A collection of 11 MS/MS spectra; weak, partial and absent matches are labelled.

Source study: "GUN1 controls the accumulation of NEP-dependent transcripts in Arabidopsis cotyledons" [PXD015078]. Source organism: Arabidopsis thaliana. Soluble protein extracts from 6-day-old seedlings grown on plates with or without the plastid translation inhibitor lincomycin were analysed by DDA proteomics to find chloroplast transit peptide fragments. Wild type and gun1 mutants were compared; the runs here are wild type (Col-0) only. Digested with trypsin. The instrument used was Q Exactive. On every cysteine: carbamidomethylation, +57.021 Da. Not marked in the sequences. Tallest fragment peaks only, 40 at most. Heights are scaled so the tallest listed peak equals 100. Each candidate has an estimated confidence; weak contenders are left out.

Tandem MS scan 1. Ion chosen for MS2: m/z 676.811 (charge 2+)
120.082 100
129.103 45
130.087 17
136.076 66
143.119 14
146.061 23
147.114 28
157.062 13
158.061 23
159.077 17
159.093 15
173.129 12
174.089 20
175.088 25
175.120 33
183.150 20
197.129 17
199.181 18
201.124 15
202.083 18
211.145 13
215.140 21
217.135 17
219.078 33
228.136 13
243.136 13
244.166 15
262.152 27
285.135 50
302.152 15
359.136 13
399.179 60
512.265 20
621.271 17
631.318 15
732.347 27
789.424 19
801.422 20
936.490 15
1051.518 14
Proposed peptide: no reliable match

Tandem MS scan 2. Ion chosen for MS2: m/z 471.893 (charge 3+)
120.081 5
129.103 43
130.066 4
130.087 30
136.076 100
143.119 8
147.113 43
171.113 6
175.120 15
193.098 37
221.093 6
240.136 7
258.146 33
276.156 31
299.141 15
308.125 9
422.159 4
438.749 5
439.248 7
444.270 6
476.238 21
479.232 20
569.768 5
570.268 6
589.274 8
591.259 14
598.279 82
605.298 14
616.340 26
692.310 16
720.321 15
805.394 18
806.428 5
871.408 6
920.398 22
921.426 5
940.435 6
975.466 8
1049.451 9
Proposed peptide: no peptide assigned

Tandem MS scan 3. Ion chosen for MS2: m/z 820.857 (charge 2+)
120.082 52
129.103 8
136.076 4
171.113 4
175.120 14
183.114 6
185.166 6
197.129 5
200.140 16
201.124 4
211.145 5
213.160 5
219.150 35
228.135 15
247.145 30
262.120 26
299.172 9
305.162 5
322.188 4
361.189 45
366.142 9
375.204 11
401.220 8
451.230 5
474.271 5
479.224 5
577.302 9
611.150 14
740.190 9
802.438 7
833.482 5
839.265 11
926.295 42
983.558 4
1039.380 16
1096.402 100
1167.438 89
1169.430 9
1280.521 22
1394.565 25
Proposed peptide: not identified

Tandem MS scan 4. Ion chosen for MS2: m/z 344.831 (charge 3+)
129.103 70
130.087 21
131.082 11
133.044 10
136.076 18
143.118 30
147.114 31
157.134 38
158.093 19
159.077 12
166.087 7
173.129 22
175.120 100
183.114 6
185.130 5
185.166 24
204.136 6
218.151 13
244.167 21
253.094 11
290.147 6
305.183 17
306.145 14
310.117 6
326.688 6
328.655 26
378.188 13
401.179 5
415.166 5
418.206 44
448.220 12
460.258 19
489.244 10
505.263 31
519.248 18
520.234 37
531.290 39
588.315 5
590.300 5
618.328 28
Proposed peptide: no reliable match

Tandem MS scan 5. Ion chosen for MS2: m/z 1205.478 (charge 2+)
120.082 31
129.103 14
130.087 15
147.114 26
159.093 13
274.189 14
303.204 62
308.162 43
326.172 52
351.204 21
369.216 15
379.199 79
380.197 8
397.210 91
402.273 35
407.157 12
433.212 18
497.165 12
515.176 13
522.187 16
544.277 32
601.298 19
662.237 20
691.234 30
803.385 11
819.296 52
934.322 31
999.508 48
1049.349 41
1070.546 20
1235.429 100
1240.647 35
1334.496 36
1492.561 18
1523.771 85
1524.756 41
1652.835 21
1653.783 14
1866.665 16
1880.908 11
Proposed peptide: no confident match

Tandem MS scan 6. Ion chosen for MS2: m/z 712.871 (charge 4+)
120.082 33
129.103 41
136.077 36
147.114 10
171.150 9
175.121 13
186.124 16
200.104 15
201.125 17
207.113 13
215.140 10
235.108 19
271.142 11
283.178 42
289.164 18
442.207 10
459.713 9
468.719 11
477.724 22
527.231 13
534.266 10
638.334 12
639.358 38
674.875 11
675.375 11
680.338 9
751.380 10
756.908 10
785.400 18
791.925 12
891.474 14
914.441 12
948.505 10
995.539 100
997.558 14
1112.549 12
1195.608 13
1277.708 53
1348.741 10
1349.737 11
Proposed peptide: no reliable match

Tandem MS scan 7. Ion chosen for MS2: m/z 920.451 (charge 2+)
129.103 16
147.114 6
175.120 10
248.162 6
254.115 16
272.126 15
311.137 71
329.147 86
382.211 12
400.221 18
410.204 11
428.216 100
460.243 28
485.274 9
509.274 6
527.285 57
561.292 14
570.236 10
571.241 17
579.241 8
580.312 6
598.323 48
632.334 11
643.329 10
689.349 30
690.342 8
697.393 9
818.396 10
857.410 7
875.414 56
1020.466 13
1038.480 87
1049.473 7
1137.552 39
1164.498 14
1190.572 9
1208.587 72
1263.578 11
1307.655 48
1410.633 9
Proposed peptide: no reliable match

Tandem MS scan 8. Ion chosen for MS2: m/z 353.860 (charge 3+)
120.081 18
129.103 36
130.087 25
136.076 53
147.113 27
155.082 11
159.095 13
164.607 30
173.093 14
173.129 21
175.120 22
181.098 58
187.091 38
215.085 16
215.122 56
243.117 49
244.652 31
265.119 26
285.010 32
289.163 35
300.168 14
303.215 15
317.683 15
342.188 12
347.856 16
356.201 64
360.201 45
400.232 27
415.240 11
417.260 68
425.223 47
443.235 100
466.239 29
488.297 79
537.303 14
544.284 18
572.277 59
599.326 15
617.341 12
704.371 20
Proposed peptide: KDQEAANKR, 60%; else anything else, 40%
Identified fragments: 175.120 [y1+], 303.215 [y2+], 417.260 [y3+], 488.297 [y4+], 244.652 [y4++], 466.239 [y8++], 572.277 [b5+], 400.232 [y3-NH3+], 347.856 [prec-H2O+++]

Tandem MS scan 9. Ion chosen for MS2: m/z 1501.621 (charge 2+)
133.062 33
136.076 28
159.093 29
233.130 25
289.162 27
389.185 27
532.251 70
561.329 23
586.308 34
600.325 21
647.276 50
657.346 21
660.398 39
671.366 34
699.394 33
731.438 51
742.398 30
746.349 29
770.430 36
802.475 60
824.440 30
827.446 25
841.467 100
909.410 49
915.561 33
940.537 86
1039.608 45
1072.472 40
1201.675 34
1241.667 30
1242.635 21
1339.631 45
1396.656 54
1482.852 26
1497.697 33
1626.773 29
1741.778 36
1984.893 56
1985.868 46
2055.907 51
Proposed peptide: not identified

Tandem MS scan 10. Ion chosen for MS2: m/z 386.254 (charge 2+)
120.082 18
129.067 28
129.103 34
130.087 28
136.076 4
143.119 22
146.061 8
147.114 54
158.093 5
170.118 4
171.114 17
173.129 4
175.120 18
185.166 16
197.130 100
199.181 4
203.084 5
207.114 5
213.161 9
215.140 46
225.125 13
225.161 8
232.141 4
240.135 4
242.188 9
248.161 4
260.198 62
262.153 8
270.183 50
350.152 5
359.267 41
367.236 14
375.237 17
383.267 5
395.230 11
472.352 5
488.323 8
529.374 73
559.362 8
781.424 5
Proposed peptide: EIGLVLK, 98%
Identified fragments: 147.114 [y1+], 260.198 [y2+], 359.267 [y3+], 472.352 [y4+], 529.374 [y5+], 129.103 [y1-H2O+], 130.087 [y1-NH3+], 242.188 [y2-H2O+], 225.125 [b2-H2O+], 395.230 [b4-H2O+], 215.140 [a2+], 143.119 [int IG-CO], 171.114 [int IG], 185.166 [int LV-CO], 213.161 [int LV], 270.183 [int GLV], 383.267 [int IGLV]

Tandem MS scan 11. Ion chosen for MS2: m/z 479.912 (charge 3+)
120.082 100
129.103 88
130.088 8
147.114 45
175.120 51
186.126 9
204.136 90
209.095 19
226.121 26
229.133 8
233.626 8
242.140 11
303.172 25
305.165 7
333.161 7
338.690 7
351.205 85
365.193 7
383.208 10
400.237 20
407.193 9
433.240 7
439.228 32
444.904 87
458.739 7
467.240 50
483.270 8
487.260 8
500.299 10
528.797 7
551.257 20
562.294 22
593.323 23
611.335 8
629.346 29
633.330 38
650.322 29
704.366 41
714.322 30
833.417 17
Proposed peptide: no confident match